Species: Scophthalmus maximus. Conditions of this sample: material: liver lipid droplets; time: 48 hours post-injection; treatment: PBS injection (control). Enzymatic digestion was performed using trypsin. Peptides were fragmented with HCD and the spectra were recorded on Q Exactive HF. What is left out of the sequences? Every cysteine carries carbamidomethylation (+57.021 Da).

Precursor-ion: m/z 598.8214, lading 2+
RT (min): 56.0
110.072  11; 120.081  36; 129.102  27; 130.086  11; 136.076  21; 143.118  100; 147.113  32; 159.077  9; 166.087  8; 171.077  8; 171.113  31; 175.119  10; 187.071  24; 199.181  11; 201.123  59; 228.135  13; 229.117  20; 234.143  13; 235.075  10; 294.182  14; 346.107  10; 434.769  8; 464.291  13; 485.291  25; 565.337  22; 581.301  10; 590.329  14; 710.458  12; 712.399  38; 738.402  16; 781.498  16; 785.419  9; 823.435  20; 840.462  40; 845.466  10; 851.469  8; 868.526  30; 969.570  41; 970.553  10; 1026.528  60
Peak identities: {"immonium F": 120.081, "y1-H2O": 129.102, "y1-NH3": 130.086, "a2": 143.118, "y1": 147.113, "internal TG": 159.077, "b2": 171.113, "internal GE": 187.071, "b3": 228.135, "y2": 294.182, "y4": 464.291, "y5": 565.337, "y6": 712.399, "y7-NH3": 823.435, "y7": 840.462, "y9": 1026.528}
First choice: GLGEQFTGLFK, confident, 99%
Modifications: none
Chemical formula: C56H85N13O16
Monoisotopic mass: 1195.6237 Da
Mass error: +3.8 ppm
Intensity explained: 56%
Bond coverage: 8 of 10
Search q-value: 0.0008
Observed mass: 1195.628 Da
Termini: one end was not made by the enzyme
Residues the ladder does not order: G1-L2, G8-L9